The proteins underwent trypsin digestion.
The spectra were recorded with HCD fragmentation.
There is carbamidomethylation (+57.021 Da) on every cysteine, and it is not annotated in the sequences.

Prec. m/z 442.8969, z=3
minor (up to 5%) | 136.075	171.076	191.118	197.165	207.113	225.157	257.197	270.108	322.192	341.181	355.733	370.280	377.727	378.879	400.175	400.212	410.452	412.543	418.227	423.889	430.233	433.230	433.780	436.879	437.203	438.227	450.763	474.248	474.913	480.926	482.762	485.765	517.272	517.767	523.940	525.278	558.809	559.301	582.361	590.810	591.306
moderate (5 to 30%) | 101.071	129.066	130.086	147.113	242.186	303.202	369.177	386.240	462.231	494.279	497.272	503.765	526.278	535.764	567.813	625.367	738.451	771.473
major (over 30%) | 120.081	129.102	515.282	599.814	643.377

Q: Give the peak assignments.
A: 147.113 -> y1 | 433.230 -> y6^2 | 482.762 -> y7^2 | 526.278 -> y8^2 | 599.814 -> y9^2 | 400.212 -> y9^3 | 423.889 -> y10^3 | 129.066 -> b2 | 462.231 -> b5 | 517.272 -> b9^2 | 129.102 -> y1-18 | 130.086 -> y1-17 | 450.763 -> y7-64^2 | 474.248 -> y7-17^2 | 494.279 -> y8-64^2 | 517.767 -> y8-17^2 | 567.813 -> y9-64^2 | 590.810 -> y9-18^2 | 101.071 -> a2 | 120.081 -> imm F | 591.306 -> y9-18^2 iso1

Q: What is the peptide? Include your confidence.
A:
* GAFSVVRRCM[Oxidation]K: very strong, 99%